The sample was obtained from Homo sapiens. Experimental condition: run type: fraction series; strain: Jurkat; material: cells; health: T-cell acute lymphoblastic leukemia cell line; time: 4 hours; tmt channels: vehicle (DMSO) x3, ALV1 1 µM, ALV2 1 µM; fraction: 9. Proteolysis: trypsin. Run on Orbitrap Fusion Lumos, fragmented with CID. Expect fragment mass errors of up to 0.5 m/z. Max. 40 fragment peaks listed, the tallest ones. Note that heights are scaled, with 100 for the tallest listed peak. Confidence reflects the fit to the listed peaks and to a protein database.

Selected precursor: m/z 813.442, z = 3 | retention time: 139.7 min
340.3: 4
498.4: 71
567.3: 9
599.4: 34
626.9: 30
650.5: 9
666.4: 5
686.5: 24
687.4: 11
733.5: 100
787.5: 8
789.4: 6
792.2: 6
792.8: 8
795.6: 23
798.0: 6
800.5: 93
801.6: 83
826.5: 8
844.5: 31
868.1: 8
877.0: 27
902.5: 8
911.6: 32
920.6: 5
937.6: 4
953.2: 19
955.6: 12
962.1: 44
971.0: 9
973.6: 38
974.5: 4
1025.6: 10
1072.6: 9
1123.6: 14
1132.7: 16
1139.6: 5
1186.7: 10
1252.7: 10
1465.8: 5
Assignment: (tmt)-QEAEIPGANLNVEGTSTPLLR (99%)
Elemental formula: C102[13C]4H177N28[15N]O36
Monoisotopic mass: 2437.3016 Da
Backbone bonds with an ion: 12 of 20
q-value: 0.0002
Protein: Transcription termination factor 2 (TTF2, Q9UNY4)
Location: 708-728
Protein's organism: Homo sapiens
Precursor neutral mass: 2437.304 Da
Residues whose order the peaks leave open: Q1-I5, P6-A8, P18-L20
Explained peaks: 733.5 b12^2; 800.5 b5; 498.4 y4; 962.1 b17-18^2; 973.6 y9; 599.4 y5; 911.6 b16-18^2; 844.5 y8; 626.9 b10^2; 686.5 y6; 1132.7 b20^2; 1123.6 b20-18^2; 955.6 y9-18; 1186.7 y11; 1025.6 b8; 1252.7 b10; 971.0 b17^2; 1072.6 y10; 650.5 y12^2; 787.5 y7; 798.0 b13^2; 1465.8 b12; 1139.6 b9; 920.6 b16^2; 974.5 y9 isotope; 937.6 b7-17